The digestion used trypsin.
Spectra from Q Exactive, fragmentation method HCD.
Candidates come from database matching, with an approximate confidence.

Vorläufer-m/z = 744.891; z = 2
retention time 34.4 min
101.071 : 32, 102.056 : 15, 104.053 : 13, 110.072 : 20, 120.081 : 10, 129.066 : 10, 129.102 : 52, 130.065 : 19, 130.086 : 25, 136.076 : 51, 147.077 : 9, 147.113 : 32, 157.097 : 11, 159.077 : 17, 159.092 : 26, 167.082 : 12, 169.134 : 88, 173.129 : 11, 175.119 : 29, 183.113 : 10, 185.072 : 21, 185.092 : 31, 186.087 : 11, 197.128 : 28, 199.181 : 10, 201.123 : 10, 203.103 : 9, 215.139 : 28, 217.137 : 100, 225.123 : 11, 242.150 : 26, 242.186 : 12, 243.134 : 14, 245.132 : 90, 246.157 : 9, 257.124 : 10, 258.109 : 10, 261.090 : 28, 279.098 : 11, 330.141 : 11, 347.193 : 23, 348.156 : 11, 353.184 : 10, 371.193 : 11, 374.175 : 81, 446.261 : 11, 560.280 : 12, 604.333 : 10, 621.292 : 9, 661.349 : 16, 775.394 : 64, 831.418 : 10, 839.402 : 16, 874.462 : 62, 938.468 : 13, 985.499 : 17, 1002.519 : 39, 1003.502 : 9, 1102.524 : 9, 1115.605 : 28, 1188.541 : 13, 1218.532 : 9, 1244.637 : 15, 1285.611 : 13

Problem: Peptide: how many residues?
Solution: Number of residues: 14.

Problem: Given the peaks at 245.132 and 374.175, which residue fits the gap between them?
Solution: The match is glutamate (E): gap 129.043, residue mass 129.043.

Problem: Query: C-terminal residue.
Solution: Residue: lysine (K).

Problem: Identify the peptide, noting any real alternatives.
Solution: LMEIQVNGGTVAEK, 99%

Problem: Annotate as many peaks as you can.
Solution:
a2: 217.137
b2: 245.132
b3: 374.175
y8: 775.394
y9: 874.462
y1-18: 129.102
y10: 1002.519
imm Q: 101.071
y1: 147.113
y11: 1115.605
int(EI-28): 215.139
int(ME): 261.090
int(IQ): 242.150
y1-17: 130.086
y3: 347.193
y10-17: 985.499
int(GT): 159.077
y7: 661.349
y12: 1244.637
imm E: 102.056
int(EI): 243.134
imm M: 104.053
int(NGGT): 330.141
y4: 446.261
int(EI-18): 225.123
int(TV-28): 173.129
int(EIQ): 371.193
y6: 604.333
int(TV-18): 183.113
int(TV): 201.123
int(EIQ-18): 353.184

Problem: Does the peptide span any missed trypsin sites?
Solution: No, none.